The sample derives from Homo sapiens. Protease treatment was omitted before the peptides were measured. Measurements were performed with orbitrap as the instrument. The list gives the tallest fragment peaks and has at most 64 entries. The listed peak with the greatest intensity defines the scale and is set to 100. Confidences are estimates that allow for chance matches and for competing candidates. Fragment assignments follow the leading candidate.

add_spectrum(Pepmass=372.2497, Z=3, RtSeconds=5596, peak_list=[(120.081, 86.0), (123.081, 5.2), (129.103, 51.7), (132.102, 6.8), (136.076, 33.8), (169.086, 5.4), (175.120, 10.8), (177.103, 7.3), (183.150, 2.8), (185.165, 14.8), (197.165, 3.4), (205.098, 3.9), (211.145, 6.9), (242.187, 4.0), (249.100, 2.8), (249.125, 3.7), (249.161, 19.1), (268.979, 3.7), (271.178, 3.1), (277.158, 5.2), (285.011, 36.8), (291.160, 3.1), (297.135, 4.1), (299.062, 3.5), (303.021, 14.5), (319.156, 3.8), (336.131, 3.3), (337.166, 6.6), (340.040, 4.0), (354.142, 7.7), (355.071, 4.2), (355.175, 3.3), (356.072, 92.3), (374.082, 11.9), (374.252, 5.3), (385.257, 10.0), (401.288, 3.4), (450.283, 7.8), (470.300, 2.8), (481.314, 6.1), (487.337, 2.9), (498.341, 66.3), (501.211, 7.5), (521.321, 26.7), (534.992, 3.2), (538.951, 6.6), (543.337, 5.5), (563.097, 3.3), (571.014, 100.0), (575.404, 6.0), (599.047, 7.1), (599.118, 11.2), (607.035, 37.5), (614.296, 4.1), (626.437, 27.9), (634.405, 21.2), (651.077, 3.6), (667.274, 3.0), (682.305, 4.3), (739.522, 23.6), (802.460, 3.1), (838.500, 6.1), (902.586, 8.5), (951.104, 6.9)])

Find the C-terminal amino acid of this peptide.
That is leucine or isoleucine (L/I).

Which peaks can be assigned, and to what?
132.102 (y1 +I), 401.288 (y3 +LR), 498.341 (y4 +P), 626.437 (y5 +K), 739.522 (y6 +L), 902.586 (y7 +Y), 271.178 (y2-NH3), 481.314 (y4-NH3), 185.165 (a2), 136.076 (imm(Y))

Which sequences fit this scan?
1) VLYLKPLRI	firm

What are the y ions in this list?
y1, y3, y4, y5, y6 and y7.

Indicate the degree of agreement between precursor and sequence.
Expected m/z 372.2497; deviation -0.1 ppm.

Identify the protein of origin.
Dynein axonemal heavy chain 17 (DNAH17, Q9UFH2), residues 286 to 294.